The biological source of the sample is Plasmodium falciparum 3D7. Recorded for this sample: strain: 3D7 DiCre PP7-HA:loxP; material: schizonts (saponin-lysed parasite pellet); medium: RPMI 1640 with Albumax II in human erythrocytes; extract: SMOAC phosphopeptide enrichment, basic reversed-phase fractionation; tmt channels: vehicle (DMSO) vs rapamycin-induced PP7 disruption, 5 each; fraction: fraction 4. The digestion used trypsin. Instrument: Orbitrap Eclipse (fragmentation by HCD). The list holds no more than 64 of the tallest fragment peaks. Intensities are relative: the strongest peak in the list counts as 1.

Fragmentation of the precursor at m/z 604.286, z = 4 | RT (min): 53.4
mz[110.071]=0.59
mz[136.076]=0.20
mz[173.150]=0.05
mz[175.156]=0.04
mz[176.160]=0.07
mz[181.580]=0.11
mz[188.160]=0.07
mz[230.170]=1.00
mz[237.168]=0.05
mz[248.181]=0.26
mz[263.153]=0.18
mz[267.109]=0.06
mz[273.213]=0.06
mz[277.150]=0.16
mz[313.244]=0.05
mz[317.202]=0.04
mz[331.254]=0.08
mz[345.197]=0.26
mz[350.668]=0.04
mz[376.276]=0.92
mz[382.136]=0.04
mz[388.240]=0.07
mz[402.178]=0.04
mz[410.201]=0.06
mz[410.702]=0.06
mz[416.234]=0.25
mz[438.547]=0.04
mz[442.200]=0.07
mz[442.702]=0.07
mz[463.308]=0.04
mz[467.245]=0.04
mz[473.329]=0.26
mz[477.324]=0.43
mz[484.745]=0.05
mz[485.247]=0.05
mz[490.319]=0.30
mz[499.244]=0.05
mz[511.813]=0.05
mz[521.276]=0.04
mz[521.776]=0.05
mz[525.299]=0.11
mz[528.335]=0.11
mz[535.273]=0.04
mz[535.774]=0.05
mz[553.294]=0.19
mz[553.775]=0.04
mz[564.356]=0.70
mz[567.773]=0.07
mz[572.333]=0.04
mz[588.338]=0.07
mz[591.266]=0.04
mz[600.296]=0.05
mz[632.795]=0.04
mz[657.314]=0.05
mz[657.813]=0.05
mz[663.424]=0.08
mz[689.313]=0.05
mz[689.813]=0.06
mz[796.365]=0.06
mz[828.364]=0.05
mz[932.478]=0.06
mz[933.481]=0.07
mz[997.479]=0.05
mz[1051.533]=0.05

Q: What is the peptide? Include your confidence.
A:
- [+229.1629]-DAHM[+15.9949]NS[+79.9663]LHENYNVSTK[+229.1629]: 90%
- [+229.1629]-DAHM[+15.9949]NSLHENY[+79.9663]NVSTK[+229.1629]: 5%

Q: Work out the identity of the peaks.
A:
110.071  Imm-H
136.076  Imm-Y
230.170  whole tag
267.109  HE internal
277.150  b3 2+
317.202  a1
345.197  b1
350.668  b4 2+
376.276  y1
388.240  a2
416.234  b2
442.200  b6-H3PO4 2+
442.702  b6-H3PO4 2+ M+1
477.324  y2
525.299  a3
553.294  b3
564.356  y3
663.424  y4
796.365  b5-H2O